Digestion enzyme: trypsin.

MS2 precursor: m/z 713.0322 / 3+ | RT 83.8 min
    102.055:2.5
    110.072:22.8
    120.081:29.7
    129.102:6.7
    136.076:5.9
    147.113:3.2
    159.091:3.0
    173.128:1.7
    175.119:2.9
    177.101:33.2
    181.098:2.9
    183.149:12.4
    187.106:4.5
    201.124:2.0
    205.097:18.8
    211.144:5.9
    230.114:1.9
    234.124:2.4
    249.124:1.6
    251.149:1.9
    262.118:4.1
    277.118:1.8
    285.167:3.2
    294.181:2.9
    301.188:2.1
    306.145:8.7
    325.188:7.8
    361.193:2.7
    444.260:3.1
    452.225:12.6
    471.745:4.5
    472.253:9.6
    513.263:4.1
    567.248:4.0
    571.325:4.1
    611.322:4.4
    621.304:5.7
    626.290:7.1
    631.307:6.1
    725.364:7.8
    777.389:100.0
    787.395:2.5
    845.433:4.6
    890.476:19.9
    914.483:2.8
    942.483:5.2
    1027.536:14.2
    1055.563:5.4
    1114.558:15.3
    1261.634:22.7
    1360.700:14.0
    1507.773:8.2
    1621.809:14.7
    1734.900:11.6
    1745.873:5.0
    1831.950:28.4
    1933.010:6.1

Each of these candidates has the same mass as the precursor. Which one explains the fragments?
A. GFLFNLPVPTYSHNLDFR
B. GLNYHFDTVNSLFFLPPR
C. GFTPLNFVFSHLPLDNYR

C: GFTPLNFVFSHLPLDNYR.

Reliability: 0.99
Identified fragments: 777.389 (b7+); 177.101 (a2+); 120.081 (imm F); 1831.950 (y15+); 110.072 (imm H); 1261.634 (y10+); 890.476 (y7+); 205.097 (b2+); 1114.558 (y9+); 1621.809 (y13+); 1027.536 (y8+); 1360.700 (b12+); 452.225 (y3+); 183.149 (int. PL-CO); 1734.900 (y14+); 472.253 (int. PLNF); 306.145 (b3+); 1507.773 (y12+); 325.188 (int. PLN); 1933.010 (y16+); 136.076 (imm Y); 211.144 (int. PL); 611.322 (y15+++); 262.118 (int. NF); 571.325 (int. PLNFV); 567.248 (y4+); 175.119 (y1+); 234.124 (int. NF-CO); 251.149 (int. HL); 249.124 (int. FT)